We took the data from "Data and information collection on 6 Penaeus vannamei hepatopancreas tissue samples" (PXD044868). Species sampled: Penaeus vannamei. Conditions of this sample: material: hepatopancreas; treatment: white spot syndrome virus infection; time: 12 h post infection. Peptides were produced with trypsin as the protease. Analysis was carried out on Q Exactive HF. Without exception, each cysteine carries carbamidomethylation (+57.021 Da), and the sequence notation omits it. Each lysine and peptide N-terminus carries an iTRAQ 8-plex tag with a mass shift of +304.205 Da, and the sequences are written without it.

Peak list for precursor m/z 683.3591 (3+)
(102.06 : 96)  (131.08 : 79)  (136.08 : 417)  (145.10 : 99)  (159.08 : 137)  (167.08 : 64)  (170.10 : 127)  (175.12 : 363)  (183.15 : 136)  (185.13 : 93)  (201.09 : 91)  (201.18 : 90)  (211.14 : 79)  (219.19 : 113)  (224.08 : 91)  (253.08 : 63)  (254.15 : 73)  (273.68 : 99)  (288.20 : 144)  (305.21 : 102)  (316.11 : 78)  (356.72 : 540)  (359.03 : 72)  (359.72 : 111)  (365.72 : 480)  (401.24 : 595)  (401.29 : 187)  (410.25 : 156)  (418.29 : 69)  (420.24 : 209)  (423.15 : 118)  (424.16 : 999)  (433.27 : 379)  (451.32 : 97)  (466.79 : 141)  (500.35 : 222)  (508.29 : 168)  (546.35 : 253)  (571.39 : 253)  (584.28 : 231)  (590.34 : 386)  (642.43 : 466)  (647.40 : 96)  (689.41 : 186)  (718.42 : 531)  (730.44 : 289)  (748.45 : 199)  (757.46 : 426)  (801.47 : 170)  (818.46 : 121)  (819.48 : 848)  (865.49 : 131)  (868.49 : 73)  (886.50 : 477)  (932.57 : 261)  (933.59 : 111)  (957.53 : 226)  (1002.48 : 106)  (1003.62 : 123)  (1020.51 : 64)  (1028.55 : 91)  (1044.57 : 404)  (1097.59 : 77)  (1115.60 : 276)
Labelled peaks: 175.12 y1, 508.29 y4, 718.42 y6, 359.72 y6++, 865.49 y7, 1028.55 y8, 1115.60 y9, 420.24 b1, 590.34 b3, 689.41 b4, 818.46 b5, 1020.51 b7, 102.06 Imm-E, 136.08 Imm-Y
Proposed peptide: DLGVEN[Deamidated]SYFPIFVSR
Conf.: 98%
Calculated mass: 2047.0569 Da
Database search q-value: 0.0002